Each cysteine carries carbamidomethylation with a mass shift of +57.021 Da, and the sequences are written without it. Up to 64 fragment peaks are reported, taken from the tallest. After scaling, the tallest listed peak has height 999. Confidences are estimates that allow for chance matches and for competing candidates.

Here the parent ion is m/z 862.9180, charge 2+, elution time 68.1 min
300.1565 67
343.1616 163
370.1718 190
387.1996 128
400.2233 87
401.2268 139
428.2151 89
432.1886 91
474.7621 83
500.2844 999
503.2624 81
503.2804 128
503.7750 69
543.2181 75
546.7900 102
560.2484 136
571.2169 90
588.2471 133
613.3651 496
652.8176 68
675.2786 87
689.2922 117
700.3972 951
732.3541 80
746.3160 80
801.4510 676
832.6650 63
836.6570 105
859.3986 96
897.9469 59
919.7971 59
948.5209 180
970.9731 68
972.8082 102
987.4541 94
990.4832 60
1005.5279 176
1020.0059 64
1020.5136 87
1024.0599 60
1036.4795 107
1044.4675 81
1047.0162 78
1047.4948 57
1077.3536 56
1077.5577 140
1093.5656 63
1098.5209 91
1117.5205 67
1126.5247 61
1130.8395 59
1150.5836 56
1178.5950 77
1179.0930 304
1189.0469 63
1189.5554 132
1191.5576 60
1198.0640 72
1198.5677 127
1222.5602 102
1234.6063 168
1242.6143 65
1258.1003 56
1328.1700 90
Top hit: EFLIWTMDIASNER - 60% or anything else - 40%
Observed mass: 1723.821 Da
Assigned peaks: 503.2804 (b4), 1036.4795 (b8), 1222.5602 (y10)

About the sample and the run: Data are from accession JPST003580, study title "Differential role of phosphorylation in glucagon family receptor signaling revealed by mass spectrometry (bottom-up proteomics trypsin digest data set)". The sample originates from Homo sapiens. The sample: strain: FreeStyle 293-F; material: cells; treatment: glucagon (1-29); dose: 1 µM; time: 10 min. Digested with trypsin.